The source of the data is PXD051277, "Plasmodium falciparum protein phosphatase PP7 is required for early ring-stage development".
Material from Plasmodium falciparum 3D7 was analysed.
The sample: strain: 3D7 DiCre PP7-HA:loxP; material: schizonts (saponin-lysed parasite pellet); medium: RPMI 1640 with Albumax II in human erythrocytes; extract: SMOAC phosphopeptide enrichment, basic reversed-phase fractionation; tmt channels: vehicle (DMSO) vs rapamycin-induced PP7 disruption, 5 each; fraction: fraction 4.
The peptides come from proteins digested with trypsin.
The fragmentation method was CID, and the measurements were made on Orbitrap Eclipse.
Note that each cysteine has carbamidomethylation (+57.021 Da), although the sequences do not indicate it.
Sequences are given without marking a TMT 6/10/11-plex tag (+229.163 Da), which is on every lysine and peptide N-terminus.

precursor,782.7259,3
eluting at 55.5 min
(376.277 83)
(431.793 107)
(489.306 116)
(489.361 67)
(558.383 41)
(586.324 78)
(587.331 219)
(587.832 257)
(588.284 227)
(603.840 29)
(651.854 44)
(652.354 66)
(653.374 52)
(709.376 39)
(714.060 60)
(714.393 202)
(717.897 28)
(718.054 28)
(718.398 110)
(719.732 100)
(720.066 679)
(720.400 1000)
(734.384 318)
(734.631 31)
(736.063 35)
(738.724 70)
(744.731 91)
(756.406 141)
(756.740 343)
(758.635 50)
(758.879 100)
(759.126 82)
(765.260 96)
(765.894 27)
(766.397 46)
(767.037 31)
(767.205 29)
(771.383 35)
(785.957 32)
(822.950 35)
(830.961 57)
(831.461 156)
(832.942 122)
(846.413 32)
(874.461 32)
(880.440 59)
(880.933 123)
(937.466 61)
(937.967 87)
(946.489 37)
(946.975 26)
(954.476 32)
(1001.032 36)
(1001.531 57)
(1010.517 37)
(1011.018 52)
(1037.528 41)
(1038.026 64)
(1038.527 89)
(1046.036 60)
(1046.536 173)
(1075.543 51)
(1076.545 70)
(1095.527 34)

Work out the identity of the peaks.
376.277 → y1
489.361 → y2
558.383 → y3-H3PO4
587.331 → b6^2
587.832 → b6^2 isotope
588.284 → b3
651.854 → b7^2
652.354 → b7^2 isotope
765.894 → b9^2
766.397 → b9^2 isotope
830.961 → y10-H3PO4^2
937.466 → y11^2
937.967 → y11^2 isotope
1075.543 → y7-H3PO4

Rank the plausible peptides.
ENDLKDENNCS(+79.97)IK
Match probability: 99%

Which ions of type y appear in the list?
y1, y2 and y11.

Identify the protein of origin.
Tyrosine kinase-like protein, putative (PF3D7_0623800, C6KT74), residues 1299 to 1311.